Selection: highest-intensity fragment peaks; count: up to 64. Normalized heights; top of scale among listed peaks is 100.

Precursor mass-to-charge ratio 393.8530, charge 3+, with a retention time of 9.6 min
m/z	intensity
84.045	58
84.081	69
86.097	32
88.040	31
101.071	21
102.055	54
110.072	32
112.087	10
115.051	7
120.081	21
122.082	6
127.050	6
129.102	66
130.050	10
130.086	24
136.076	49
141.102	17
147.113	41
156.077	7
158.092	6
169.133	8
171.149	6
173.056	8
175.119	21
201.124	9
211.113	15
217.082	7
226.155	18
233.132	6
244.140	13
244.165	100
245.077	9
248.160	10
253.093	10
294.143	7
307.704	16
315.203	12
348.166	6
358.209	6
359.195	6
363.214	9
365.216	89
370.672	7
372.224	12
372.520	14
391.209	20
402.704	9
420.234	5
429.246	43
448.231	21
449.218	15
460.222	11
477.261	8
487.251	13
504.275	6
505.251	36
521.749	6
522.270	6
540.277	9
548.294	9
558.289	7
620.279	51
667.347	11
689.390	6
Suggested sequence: M(+15.99)LDHYQQTK
Certainty: 99%
Other contenders: -
Molecular formula: C50H78N14O17S
Theoretical neutral mass: 1178.5390 Da
Intensity explained: 41%
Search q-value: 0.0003
Fragment annotation:
imm Q-17: 84.05
imm K-17: 84.08
imm L/I: 86.10
imm D: 88.04
imm Q: 101.07
imm H: 110.07
y1-18: 129.10
y1-17: 130.09
imm Y: 136.08
y1: 147.11
a2: 233.13
y2: 248.16
y3-18: 358.21
y3-17: 359.20
precursor-64^3: 372.52
y6^2: 402.70
b4-64: 449.22
y7^2: 460.22
y4-17: 487.25
y4: 504.28
y5: 667.35

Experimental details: Taxon: Myxococcus xanthus DK 1622. The protease here was trypsin. Measurements were performed with Q Exactive as the instrument.